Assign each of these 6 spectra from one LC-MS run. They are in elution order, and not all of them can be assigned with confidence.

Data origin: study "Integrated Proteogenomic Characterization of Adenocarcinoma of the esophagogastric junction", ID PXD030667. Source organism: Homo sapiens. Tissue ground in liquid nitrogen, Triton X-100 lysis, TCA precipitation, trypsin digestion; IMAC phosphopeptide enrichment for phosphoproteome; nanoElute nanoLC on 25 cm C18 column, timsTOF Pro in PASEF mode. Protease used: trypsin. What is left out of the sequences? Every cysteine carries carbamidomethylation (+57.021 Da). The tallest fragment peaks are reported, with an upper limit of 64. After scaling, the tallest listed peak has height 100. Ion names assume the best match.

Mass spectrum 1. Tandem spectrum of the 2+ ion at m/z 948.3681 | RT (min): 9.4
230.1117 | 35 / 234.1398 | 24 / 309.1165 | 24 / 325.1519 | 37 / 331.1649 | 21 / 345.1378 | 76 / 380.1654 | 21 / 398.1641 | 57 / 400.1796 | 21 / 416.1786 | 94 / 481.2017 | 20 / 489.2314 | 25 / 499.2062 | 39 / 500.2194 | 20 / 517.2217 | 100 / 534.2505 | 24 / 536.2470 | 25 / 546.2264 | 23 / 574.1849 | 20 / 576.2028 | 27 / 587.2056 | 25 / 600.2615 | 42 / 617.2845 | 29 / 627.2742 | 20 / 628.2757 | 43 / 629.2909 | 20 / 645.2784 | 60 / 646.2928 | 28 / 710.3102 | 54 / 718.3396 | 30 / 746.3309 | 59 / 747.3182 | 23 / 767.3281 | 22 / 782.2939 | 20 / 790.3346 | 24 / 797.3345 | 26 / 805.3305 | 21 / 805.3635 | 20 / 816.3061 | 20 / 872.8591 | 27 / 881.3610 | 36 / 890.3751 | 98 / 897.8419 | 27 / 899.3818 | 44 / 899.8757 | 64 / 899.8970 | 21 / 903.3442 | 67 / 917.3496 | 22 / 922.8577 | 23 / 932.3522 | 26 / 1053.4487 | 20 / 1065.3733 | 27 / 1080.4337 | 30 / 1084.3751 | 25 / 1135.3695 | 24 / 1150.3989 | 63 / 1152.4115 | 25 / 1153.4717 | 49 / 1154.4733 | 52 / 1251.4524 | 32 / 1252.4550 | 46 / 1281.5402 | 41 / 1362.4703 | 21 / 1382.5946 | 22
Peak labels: 517.22 (b5), 416.18 (b4), 345.14 (b3), 903.34 (y8), 899.88 (prec-98^2+i), 1150.40 (y10), 645.28 (b6), 746.33 (b7), 398.16 (b4-18), 1154.47 (y11-98+i), 1153.47 (y11-98), 1252.46 (y11+i), 899.38 (prec-98^2), 1281.54 (y12-98), 499.21 (b5-18), 230.11 (b2), 1251.45 (y11), 718.34 (y7-98), 1080.43 (b10), 617.28 (y6-98), 897.84 (y16^2), 489.23 (y5-98), 587.21 (y5), 1382.59 (y13-98), 1362.47 (y12-17), 805.36 (y8-98), 816.31 (y7), 627.27 (b6-18)
Suggested sequence: TQDATQTSCSTQSDAS[Phospho]K
Certainty: 0.60
Could also be: TQDATQTSCSTQS[Phospho]DASK [0.40]
Localization is not certain.

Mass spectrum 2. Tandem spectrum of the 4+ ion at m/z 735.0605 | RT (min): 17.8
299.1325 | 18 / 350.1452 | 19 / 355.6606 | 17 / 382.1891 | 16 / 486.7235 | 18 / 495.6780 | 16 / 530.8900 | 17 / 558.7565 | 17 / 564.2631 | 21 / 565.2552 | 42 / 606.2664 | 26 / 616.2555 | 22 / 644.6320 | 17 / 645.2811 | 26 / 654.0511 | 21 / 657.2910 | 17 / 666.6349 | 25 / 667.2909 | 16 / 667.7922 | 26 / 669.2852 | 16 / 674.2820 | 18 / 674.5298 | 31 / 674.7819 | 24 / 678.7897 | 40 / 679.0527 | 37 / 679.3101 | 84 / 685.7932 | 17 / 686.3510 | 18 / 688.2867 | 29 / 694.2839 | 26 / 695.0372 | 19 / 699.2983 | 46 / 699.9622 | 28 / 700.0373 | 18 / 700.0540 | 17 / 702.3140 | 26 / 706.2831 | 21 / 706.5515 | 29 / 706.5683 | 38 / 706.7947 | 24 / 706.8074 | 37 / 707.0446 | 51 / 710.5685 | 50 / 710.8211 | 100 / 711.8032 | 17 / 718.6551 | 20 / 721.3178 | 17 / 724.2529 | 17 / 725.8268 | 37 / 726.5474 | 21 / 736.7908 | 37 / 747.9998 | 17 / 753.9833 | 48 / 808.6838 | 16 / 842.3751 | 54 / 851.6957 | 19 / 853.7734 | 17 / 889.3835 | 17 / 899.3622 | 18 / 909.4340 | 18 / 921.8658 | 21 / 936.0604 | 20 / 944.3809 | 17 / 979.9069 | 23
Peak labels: 710.82 (prec-98^4+i), 679.31 (y6), 842.38 (y7), 710.57 (prec-98^4), 699.30 (b18^3), 694.28 (b11^2), 645.28 (b11-98^2), 667.79 (y12-18^2), 606.27 (y16^3), 979.91 (b17^2), 564.26 (y5-18), 299.13 (PSN internal), 495.68 (b8-18^2)
Suggested sequence: KEEDS[Phospho]HTTLHETPTTGNHYPSNHQP
Certainty: 0.30
Could also be: KEEDSHT[Phospho]TLHETPTTGNHYPSNHQP [0.10]; KEEDSHTT[Phospho]LHETPTTGNHYPSNHQP [0.05]; KEEDSHTTLHET[Phospho]PTTGNHYPSNHQP [0.05]
Localization is not certain.

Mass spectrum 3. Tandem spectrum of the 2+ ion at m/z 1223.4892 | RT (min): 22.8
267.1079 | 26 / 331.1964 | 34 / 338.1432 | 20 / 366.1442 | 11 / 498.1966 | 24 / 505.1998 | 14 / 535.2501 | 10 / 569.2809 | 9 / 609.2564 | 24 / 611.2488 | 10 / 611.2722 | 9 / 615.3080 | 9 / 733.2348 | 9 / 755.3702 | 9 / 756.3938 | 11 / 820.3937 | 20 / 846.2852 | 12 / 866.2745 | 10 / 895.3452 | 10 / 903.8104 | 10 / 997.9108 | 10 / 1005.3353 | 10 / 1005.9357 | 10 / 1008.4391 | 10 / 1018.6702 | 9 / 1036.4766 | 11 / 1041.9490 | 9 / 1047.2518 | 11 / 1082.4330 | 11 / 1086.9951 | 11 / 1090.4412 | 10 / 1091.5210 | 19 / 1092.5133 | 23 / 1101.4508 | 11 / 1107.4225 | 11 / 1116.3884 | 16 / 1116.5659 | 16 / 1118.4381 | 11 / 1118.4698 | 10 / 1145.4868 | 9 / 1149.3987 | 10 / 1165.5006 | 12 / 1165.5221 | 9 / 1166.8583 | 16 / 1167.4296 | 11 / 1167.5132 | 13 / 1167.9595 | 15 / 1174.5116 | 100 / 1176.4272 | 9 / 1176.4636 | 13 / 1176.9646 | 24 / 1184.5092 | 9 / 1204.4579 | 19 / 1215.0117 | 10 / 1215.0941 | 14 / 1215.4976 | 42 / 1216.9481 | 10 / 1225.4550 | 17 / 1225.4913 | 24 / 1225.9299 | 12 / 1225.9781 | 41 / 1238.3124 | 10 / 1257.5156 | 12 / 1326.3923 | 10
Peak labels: 1174.51 (prec-98^2), 331.20 (y3), 267.11 (b2), 609.26 (b6), 498.20 (y4), 338.14 (b3), 1091.52 (b11), 1257.52 (y12-98), 1101.45 (b22-98^2), 1215.01 (prec-17^2), 1090.44 (y21^2), 1005.94 (y20-98^2), 997.91 (y19-17^2)
Suggested sequence: HEAPSSPISGQPCGDDQNAS[Phospho]PSK
Certainty: 0.90

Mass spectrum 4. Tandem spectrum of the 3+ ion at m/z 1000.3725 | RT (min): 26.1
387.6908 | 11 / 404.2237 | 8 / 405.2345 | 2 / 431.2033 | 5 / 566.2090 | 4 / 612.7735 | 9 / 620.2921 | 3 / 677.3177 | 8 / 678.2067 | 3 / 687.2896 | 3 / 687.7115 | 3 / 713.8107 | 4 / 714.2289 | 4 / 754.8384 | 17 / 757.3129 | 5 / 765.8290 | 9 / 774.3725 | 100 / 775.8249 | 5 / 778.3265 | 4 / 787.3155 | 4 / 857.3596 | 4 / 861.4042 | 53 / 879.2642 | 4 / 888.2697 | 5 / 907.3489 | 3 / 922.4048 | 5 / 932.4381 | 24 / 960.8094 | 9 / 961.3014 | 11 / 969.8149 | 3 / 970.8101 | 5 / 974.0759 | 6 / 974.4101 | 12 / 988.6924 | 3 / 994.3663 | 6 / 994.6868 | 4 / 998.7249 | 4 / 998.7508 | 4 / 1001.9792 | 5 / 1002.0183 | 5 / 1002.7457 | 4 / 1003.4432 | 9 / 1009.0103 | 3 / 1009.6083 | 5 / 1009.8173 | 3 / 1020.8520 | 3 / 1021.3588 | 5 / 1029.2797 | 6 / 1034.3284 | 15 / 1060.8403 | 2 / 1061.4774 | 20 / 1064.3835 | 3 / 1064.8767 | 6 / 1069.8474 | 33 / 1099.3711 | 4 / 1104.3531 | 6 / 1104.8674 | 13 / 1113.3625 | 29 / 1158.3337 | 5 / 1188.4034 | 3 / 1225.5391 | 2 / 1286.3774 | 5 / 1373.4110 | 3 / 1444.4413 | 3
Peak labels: 774.37 (y7), 861.40 (y8), 1069.85 (b18^2), 1113.36 (b19^2), 932.44 (y9), 1061.48 (y10), 1034.33 (b17^2), 1104.87 (b19-17^2), 961.30 (b16-17^2), 387.69 (y7^2), 612.77 (y11^2), 960.81 (b16-18^2), 404.22 (y3), 677.32 (y6), 994.37 (prec-18^3), 1029.28 (b8), 1104.35 (b19-18^2), 1064.88 (b19-98^2+i), 1286.38 (b10), 1021.36 (b18-98^2+i), 431.20 (y8^2), 888.27 (b15^2), 1158.33 (b9), 857.36 (y16^2), 994.69 (prec-17^3), 778.33 (y14^2), 713.81 (y13^2), 879.26 (b15-18^2), 620.29 (y5), 678.21 (b11-18^2), 1064.38 (b19-98^2), 1020.85 (b18-98^2), 1188.40 (b10-98), 969.81 (b16^2), 1444.44 (b12), 1373.41 (b11), 1060.84 (b18-18^2)
Suggested sequence: HDYDDS[Phospho]SEEQSAEDSYEASPGSETQR
Certainty: 0.40
Could also be: HDY[Phospho]DDSSEEQSAEDSYEASPGSETQR [0.35]; HDYDDSS[Phospho]EEQSAEDSYEASPGSETQR [0.25]
Localization is not certain.

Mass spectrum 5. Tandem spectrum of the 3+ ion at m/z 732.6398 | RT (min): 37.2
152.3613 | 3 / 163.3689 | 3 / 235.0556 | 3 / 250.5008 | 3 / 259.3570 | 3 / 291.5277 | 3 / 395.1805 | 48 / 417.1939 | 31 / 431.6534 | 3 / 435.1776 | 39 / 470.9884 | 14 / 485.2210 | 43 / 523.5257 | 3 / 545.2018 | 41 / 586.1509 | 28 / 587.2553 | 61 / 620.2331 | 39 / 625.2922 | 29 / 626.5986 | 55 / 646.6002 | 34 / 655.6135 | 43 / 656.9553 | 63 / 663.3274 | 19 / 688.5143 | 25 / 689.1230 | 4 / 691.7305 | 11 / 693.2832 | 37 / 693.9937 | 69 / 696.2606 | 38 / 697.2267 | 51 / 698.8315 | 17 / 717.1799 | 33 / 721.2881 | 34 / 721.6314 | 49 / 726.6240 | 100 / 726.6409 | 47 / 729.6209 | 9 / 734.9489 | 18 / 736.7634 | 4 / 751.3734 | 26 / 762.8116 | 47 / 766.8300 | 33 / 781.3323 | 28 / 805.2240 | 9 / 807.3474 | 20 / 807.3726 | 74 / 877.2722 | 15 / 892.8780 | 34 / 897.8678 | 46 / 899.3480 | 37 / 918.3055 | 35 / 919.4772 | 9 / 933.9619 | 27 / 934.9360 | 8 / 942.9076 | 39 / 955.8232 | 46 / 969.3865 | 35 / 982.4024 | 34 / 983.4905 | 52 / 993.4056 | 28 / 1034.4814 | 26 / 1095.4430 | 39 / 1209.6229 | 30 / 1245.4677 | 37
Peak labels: 807.37 (y7), 395.18 (y7-18^2), 726.64 (prec-18^3), 918.31 (b8), 1034.48 (y9), 663.33 (y5)
Suggested sequence: T[Phospho]MTTNSSDPFLNSGTYHSR
Certainty: 0.15
Could also be: TMTT[Phospho]NSSDPFLNSGTYHSR [0.10]; TMTTNS[Phospho]SDPFLNSGTYHSR [0.10]; TMT[Phospho]TNSSDPFLNSGTYHSR [0.10]
Localization is not certain.

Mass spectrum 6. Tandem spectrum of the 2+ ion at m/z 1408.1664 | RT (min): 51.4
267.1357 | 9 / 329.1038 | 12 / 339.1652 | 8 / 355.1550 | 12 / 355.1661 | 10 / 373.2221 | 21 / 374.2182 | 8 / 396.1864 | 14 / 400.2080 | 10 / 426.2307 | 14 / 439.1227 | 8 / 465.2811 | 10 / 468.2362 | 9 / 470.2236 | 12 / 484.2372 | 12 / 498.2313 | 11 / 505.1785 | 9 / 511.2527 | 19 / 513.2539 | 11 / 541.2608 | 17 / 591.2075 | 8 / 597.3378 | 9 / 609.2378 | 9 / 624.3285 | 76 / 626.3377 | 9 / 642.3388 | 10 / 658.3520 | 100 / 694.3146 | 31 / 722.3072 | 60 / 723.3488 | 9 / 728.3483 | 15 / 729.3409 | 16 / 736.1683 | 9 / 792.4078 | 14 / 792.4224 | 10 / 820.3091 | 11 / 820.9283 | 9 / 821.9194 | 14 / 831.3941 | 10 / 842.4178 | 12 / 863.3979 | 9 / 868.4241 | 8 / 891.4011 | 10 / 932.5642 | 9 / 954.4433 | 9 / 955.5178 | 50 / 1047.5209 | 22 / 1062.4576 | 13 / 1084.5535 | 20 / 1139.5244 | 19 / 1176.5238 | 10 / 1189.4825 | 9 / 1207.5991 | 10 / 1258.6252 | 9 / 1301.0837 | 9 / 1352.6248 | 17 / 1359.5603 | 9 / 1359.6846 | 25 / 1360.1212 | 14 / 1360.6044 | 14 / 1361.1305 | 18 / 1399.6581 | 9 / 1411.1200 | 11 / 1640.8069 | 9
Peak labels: 658.35 (y6), 624.33 (b7-98), 722.31 (b7), 955.52 (y9), 694.31 (a7), 1047.52 (y21^2), 373.22 (y3), 1084.55 (y10), 511.25 (b6-98), 541.26 (PAADVS internal), 728.35 (y7-17), 470.22 (PATAE internal), 484.24 (PSTPT internal), 792.42 (b9-98), 1640.81 (y16), 609.24 (b6), 1399.66 (prec-17^2), 439.12 (PSS[Phospho]S internal), 591.21 (b6-18)
Suggested sequence: LPSS[Phospho]SGLPAADVSPATAEEPLSPSTPTR
Certainty: 0.40
Could also be: LPS[Phospho]SSGLPAADVSPATAEEPLSPSTPTR [0.30]; LPSSS[Phospho]GLPAADVSPATAEEPLSPSTPTR [0.15]
Localization is not certain.